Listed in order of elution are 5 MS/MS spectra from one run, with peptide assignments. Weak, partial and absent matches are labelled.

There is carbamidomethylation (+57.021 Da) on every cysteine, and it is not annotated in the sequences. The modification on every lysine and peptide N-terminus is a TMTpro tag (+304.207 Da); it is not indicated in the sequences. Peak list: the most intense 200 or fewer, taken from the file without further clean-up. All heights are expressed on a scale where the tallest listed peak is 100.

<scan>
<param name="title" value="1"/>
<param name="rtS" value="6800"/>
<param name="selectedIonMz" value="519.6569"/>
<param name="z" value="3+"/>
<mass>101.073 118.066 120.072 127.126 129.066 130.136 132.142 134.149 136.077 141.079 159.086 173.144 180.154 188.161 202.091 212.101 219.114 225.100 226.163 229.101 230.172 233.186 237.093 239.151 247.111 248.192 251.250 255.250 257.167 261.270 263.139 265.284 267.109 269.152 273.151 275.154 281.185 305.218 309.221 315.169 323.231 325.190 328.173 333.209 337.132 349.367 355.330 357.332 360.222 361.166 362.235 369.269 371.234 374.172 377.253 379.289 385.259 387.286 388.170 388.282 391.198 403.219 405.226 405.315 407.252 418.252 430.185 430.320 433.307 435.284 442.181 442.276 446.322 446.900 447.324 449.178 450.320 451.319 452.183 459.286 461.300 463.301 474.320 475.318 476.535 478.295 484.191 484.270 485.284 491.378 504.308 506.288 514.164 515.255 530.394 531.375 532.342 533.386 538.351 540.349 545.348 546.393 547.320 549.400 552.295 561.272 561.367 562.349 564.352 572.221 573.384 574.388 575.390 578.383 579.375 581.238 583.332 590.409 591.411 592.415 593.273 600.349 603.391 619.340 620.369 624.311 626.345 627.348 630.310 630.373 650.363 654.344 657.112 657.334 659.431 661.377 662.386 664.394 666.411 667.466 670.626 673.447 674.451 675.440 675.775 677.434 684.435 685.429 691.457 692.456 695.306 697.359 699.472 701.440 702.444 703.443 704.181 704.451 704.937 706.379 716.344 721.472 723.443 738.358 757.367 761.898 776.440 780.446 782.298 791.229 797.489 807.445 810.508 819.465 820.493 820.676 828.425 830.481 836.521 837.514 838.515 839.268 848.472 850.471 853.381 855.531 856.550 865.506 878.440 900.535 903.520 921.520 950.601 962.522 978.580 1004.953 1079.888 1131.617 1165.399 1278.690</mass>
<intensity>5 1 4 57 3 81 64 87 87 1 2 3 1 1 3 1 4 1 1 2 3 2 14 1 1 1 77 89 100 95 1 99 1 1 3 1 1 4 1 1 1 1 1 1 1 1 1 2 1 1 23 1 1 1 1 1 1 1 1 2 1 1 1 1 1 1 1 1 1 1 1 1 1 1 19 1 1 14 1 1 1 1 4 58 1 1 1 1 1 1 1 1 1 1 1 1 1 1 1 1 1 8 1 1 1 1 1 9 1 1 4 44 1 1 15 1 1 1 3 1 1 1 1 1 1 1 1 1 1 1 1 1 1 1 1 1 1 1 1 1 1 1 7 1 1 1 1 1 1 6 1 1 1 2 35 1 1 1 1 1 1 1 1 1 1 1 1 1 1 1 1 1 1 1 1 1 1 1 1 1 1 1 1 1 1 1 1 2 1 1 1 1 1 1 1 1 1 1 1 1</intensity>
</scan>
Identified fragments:
y1 451.319
y1++ 226.163
y2 579.375
y3 692.456
y4 855.531
b1 362.235
b2 475.318
b3 574.388
b4 702.444
b5 865.506
b6 978.580
y1-H2O 433.307
y2-H2O 561.367
y2-NH3 562.349
y3-H2O 674.451
y3-NH3 675.440
y4-H2O 837.514
b4-H2O 684.435
b5-NH3 848.472
a2 447.324
a3 546.393
a6 950.601
int. VQY 391.198
Y immonium 136.077
tag reporter 127.126
tag reporter 130.136
tag reporter 132.142
tag reporter 134.149
b3 isotope 575.390
b4 isotope 703.443
b4 2nd isotope 704.451
Sequence: GIVQYLQK
Confidence: firm
Runners-up: nothing close
Bonds covered: 7 of 7
Species: Cricetulus griseus
Neutral mass: 1555.949 Da

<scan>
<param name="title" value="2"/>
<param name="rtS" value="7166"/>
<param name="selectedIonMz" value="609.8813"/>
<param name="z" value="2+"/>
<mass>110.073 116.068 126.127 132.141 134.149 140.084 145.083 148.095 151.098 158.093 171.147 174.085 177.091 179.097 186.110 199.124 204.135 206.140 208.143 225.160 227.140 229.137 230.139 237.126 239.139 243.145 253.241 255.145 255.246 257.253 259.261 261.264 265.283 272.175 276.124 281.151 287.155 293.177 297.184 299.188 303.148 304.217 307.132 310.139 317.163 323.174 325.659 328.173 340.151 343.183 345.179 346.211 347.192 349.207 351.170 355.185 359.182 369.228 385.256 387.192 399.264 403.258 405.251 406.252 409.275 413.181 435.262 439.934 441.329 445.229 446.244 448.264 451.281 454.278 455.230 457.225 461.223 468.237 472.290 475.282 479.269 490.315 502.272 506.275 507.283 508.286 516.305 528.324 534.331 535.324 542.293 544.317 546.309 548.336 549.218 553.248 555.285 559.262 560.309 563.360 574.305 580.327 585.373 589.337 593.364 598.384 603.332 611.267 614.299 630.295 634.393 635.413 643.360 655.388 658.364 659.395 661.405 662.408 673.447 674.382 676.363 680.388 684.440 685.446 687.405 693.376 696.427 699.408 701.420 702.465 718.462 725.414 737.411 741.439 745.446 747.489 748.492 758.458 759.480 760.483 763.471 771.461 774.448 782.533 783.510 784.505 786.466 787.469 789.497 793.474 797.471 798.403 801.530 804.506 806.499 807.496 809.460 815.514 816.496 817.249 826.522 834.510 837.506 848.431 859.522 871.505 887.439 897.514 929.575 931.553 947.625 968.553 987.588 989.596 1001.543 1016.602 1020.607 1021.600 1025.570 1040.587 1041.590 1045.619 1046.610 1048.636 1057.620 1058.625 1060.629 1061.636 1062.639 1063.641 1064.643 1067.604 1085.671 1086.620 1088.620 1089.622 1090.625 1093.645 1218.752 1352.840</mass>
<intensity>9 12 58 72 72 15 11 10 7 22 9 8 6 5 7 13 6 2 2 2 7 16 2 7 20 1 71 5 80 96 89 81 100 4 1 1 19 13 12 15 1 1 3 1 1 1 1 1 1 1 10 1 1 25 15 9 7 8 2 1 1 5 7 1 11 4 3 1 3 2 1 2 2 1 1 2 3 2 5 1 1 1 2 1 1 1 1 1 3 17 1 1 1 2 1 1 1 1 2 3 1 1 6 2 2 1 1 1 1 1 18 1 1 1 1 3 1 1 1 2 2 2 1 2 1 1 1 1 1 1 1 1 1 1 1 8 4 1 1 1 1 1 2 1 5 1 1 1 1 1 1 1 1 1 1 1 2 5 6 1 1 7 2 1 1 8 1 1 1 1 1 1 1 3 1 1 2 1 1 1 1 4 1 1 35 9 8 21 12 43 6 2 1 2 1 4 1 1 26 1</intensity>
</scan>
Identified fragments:
y2 272.175
y3 385.256
y4 472.290
y5 585.373
y6 684.440
y7 783.510
b2 535.324
b3 634.393
b5 834.510
y1-NH3 158.093
y2-NH3 255.145
y4-H2O 454.278
b5-H2O 816.496
b6-H2O 929.575
parent 1218.752
tag reporter 126.127
tag reporter 132.141
tag reporter 134.149
Sequence: MVVLSLPR
Confidence: good
Runners-up: nothing close
Bonds covered: 6 of 7
Neutral mass: 1217.748 Da

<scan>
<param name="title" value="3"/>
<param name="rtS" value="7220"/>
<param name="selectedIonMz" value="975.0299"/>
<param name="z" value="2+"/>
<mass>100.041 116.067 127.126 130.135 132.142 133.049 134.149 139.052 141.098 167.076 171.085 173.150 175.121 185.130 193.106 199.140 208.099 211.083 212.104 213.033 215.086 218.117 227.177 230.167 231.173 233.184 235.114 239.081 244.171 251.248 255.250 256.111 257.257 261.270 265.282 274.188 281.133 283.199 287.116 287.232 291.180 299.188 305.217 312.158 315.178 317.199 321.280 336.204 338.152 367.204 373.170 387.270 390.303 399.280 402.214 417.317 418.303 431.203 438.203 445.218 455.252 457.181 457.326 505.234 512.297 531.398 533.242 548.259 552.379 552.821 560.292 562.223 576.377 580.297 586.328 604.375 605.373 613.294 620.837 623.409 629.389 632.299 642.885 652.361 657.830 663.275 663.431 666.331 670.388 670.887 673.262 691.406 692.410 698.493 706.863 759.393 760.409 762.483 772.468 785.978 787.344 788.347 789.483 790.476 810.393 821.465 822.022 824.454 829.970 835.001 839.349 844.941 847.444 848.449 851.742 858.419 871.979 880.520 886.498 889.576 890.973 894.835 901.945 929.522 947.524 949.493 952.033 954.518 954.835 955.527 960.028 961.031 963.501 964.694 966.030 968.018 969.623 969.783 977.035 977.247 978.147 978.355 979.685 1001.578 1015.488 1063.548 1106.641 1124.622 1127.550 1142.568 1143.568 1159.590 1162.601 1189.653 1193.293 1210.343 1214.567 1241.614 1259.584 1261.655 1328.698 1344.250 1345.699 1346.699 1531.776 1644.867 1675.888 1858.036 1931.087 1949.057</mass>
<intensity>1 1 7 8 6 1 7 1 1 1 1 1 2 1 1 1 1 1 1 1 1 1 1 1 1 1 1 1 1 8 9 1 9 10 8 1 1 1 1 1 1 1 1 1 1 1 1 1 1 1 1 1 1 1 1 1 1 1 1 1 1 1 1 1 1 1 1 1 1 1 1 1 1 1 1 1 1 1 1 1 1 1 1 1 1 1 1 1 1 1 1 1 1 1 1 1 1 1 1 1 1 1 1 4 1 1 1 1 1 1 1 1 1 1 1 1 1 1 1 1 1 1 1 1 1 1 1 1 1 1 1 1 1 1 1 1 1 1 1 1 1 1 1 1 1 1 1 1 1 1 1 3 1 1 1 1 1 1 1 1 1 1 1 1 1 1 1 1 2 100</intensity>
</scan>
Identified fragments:
y1 175.121
y2 274.188
y6 760.409
y7 847.444
y10 1159.590
y10++ 580.297
y12 1345.699
y13 1531.776
b1 418.303
b2 604.375
b3 691.406
b4 790.476
b6 1001.578
b8 1189.653
b12 1675.888
y10-NH3 1142.568
y11-NH3 1241.614
y11-H2O++ 620.837
b4-H2O 772.468
a1 390.303
a2 576.377
a4 762.483
parent-H2O++ 966.030
parent 1949.057
tag ion 305.217
tag reporter 127.126
tag reporter 130.135
tag reporter 132.142
tag reporter 134.149
b2 isotope 605.373
b3 isotope 692.410
y10-NH3 isotope 1143.568
Sequence: IWSVPNTSCVQVVR
Confidence: tentative
Runners-up: nothing close
Neutral mass: 1948.045 Da

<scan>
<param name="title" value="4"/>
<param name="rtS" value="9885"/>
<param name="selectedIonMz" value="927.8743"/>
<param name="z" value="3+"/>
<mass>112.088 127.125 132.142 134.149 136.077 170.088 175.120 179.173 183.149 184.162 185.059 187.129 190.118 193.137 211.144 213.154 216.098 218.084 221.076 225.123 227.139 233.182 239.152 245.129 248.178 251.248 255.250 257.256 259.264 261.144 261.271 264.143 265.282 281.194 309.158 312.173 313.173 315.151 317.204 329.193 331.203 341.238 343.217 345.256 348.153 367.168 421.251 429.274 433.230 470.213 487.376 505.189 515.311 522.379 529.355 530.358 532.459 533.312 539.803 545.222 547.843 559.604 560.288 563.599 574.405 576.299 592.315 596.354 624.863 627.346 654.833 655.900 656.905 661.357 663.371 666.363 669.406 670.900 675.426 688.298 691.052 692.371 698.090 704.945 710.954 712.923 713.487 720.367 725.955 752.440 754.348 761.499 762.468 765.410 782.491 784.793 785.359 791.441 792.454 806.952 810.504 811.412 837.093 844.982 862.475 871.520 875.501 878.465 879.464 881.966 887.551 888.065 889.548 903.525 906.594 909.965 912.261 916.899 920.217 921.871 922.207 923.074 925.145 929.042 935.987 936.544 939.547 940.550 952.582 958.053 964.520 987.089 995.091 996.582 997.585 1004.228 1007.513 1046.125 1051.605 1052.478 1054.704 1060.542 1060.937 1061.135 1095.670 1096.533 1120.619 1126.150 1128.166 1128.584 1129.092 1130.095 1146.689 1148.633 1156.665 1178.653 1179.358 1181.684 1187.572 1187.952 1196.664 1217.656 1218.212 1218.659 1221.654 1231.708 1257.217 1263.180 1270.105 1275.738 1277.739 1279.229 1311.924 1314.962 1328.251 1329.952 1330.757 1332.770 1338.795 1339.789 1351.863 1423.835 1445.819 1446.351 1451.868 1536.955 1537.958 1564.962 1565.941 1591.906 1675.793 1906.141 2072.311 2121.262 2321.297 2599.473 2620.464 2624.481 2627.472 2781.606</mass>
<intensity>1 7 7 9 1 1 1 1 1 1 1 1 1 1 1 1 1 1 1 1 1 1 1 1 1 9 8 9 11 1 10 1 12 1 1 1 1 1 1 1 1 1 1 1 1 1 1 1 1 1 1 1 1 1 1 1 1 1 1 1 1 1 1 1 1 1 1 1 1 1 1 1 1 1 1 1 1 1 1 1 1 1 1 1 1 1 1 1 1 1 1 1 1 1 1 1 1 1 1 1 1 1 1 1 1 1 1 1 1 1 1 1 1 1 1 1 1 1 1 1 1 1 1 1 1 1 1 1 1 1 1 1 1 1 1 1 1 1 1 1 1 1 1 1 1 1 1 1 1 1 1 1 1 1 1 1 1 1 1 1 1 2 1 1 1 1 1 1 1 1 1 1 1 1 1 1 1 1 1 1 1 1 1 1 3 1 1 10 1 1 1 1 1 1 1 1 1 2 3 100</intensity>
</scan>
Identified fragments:
y1 175.120
y3 329.193
y6 692.371
y7 791.441
y8 878.465
y9 1007.513
y10 1120.619
y11 1217.656
y12 1330.757
y18++ 1181.684
b4++ 547.843
b6 1338.795
b7 1451.868
b8 1564.962
b10++ 888.065
b11++ 952.582
b17++ 1275.738
y3-NH3 312.173
y16-H2O++ 1051.605
b2-H2O 515.311
b12-H2O++ 987.089
b16-H2O++ 1218.212
parent-H2O+++ 921.871
parent-NH3+++ 922.207
parent 2781.606
R-NH3 immonium 112.088
Y immonium 136.077
tag reporter 127.125
tag reporter 132.142
tag reporter 134.149
y8 isotope 879.464
y11 isotope 1218.659
b6 isotope 1339.789
Sequence: DLEKPFLLPIESVYSIPGR
Confidence: tentative
Runners-up: nothing close
Neutral mass: 2780.601 Da

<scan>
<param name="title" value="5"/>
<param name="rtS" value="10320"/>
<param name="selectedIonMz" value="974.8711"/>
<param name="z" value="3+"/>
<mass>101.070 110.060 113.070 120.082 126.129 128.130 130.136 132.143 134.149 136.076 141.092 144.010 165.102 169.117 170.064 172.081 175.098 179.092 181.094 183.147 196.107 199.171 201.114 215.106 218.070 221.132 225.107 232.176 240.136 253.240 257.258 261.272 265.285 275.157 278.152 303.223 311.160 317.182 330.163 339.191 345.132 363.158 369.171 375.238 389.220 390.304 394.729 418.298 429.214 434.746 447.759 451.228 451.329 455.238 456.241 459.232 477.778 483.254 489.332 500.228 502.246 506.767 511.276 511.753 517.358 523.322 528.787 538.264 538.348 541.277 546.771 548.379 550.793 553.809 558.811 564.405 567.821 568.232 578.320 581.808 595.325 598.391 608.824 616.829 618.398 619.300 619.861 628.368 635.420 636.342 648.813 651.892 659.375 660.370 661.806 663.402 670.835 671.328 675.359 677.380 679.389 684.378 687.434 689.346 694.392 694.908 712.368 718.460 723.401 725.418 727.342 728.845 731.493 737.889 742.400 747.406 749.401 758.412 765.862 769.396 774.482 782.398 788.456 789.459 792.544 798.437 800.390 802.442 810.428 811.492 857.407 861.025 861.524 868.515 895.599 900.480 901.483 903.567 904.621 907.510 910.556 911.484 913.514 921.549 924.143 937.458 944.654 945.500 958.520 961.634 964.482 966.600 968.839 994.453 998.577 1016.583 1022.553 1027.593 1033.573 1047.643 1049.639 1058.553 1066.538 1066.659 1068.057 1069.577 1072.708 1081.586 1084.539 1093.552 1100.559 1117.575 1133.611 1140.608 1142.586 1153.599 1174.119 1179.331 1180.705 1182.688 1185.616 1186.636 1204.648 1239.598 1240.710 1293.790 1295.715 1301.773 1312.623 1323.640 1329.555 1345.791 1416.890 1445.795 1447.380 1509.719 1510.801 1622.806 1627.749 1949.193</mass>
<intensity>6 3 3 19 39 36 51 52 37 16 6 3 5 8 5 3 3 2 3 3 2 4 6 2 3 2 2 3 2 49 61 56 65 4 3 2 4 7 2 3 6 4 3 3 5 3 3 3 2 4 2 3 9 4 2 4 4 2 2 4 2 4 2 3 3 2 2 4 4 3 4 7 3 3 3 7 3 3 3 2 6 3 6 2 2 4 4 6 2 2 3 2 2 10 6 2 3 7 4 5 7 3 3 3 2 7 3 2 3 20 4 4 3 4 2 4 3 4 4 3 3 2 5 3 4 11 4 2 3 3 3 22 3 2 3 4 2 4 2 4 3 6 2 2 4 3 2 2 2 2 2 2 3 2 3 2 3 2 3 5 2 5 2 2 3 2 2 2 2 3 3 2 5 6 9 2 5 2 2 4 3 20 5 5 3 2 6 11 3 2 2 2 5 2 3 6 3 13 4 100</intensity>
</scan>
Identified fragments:
y1 451.329
y2 564.405
y5 904.621
y6 961.634
y7++ 538.348
y9 1301.773
b3 578.320
b4 677.380
b6 911.484
y15-NH3++ 1033.573
b4-H2O 659.375
F immonium 120.082
Y immonium 136.076
tag reporter 126.129
tag reporter 128.130
tag reporter 130.136
tag reporter 132.143
tag reporter 134.149
Sequence: DSAVYATFLYWPENGIINLK
Confidence: good
Runners-up: nothing close
Bonds covered: 9 of 19
Species: Cricetulus griseus
Neutral mass: 2921.591 Da

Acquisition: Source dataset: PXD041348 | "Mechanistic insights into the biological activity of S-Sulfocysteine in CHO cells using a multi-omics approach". Sample source (organism): Cricetulus griseus. Recorded for this sample: run type: fraction series; strain: CHO-K1 GS; material: cells; extract: tryptic peptides, high pH reversed-phase fraction; fraction: fraction 4. Cleavage enzyme: trypsin. Analysis was carried out on timsTOF Pro.